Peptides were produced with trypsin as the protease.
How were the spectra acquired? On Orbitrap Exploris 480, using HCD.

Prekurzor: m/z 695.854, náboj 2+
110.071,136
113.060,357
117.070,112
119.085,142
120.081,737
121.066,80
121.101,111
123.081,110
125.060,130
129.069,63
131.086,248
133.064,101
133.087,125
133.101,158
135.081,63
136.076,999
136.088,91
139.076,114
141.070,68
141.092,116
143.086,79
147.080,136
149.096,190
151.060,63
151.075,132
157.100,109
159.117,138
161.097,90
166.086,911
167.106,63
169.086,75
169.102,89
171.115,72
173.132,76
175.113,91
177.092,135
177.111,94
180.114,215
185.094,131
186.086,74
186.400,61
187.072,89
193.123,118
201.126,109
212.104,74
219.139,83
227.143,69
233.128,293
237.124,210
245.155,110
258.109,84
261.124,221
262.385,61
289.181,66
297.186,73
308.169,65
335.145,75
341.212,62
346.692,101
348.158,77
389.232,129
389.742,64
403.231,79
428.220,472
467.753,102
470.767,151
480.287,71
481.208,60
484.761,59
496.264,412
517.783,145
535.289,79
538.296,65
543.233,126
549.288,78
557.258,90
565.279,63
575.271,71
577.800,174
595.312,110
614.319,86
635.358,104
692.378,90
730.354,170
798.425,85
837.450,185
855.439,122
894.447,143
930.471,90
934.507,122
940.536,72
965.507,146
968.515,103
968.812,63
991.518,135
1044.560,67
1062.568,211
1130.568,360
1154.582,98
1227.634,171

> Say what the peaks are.
y1 +F (166.086); y2 +A (237.124); y7 (730.354); y9 +SL (930.471); y11 +SL (1130.568); y12 +P (1227.634); y12(2+) (614.319); b2 +YP (261.124); b3 +S (348.158); b7 (798.425); b8 +G (855.439); b8(2+) (428.220); b9 +I (968.515); b9(2+) (484.761); b10(2+) +E (549.288); b11 +G (1154.582); b11(2+) (577.800); a2 (233.128); int EGA (258.109); immonium H (110.071); immonium F (120.081); immonium Y (136.076)

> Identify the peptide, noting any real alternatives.
YPSLSLHGIEGAF - fairly confident; or YPSLSIHGIEGAF - doubtful

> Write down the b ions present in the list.
b2, b3, b7, b8, b9, b10 and b11.

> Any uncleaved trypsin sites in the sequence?
It has none.

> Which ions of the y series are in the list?
y1, y2, y7, y9, y11 and y12.